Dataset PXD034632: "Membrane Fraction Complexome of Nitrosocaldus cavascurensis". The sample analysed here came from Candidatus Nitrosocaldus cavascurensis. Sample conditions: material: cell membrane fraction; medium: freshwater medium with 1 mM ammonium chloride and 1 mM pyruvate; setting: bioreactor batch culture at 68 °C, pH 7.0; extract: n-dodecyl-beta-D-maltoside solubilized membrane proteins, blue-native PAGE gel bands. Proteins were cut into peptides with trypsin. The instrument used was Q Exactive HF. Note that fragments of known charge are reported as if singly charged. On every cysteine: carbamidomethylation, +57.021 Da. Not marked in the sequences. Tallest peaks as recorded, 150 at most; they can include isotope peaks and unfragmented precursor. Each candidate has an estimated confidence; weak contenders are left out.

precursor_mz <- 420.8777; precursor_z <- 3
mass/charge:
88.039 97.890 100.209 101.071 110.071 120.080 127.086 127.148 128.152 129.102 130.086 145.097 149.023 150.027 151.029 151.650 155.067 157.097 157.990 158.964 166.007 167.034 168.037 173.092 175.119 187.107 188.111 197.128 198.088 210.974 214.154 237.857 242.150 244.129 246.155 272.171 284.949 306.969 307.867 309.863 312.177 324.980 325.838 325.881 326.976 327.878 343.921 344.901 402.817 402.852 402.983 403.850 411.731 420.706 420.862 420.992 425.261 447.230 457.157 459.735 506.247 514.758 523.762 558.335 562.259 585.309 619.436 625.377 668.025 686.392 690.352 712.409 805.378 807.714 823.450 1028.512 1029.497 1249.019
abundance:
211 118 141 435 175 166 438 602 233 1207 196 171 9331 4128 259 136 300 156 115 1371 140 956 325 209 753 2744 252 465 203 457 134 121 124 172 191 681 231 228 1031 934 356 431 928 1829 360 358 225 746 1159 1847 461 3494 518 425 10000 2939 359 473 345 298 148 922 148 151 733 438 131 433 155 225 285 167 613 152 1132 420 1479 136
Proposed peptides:
- DVQLDKDSNAR, 99%
Molecular formula: C50H85N17O21 | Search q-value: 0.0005 | Source protein: Exosortase/archaeosortase family protein (NCAV_0569, A0A2K5AQ47) | Protein positions: 488-498 | Order not shown by the fragments: D1-V2, S8-N9
Fragment ions: y1 +R at 175.119; y2 +A at 246.155; y4 +SN at 447.230; y5 +D at 562.259; y6 +K at 690.352; y7 +D at 805.378; y8 2+ +L at 459.735; y9 2+ +Q at 523.762; y9-H2O at 1028.512; y9-NH3 at 1029.497; y9-H2O 2+ at 514.758; a1 at 88.039; a2 at 187.107; imm(Q) at 101.071; a2 13C at 188.111